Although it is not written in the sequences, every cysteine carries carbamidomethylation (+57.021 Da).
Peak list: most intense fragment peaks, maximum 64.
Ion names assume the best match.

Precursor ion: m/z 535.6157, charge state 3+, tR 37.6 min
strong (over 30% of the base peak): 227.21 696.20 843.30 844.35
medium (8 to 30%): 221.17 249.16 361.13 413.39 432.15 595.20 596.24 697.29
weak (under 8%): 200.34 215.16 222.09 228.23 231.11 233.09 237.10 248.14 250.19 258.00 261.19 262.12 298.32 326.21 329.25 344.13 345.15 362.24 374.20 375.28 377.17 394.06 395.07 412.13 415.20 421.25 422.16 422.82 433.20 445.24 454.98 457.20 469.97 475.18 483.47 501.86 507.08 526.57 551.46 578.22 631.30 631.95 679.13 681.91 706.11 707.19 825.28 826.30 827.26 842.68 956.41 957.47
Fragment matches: 501.86: y8 2+ | 551.46: y9 2+ | 631.30: y10 2+ | 681.91: y11 2+ | 344.13: b3 | 326.21: b3-H2O | 215.16: a2
Match: EITCVINRLEETK
Match confidence: 0.90
Next best: nothing close
Modifications: only the fixed ones
Molecular formula: C67H117N19O24S
Intensity explained: 5%
Cleavages seen: 4 of 12
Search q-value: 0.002
Source protein: UPF0750 membrane protein YdeO (ydeO, P96672)
Position in protein: 245-257
Residues whose order the peaks leave open: E1-I2, I6-K13

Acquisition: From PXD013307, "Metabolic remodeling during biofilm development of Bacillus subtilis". Taxon: Bacillus subtilis subsp. subtilis NCIB 3610 = ATCC 6051 = DSM 10. The sample: strain: NCIB 3610; material: pellicle biofilm cells; time: 28 h. The enzyme used for digestion was trypsin. The peptide ions were fragmented by HCD. Fragment m/z values are accurate only to about 0.5.